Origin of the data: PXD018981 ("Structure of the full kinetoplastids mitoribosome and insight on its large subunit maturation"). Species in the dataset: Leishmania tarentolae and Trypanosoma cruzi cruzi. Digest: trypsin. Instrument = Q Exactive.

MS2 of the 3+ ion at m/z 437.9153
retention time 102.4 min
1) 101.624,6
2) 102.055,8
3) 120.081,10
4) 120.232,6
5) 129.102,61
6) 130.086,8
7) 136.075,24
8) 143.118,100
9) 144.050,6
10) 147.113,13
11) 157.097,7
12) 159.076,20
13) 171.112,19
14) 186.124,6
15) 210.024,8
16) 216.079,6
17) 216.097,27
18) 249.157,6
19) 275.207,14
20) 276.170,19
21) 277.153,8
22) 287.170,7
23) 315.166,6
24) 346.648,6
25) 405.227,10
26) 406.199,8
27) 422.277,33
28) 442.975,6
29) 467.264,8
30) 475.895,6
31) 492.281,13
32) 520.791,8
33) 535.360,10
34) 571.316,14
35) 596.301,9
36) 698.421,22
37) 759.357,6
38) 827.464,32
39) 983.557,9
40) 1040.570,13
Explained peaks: 147.113 = y1+ +K, 275.207 = y2+ +K, 422.277 = y3+ +F, 535.360 = y4+ +L, 698.421 = y5+ +Y, 827.464 = y6+ +E, 983.557 = y8+ +GV, 492.281 = y8++, 1040.570 = y9+ +G, 520.791 = y9++, 571.316 = y10++ +T, 171.112 = b2+ +GL, 129.102 = y1-H2O+, 130.086 = y1-NH3+, 405.227 = y6-H2O++, 467.264 = b6-H2O+, 596.301 = b7-H2O+, 143.118 = a2+, 157.097 = int. GV, 159.076 = int. TG, 216.097 = int. TGG, 249.157 = int. YL-CO, 276.170 = int. FK, 277.153 = int. YL, 315.166 = int. TGGV, 406.199 = int. EYL, 102.055 = imm(E), 120.081 = imm(F), 136.075 = imm(Y)
Interpretation: GLTGGVEYLFKK
Probability: 0.99
Mods: none
Monoisotopic mass: 1310.7234 Da
Precursor mass error: +0.5 ppm
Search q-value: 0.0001
Observed mass: 1310.724 Da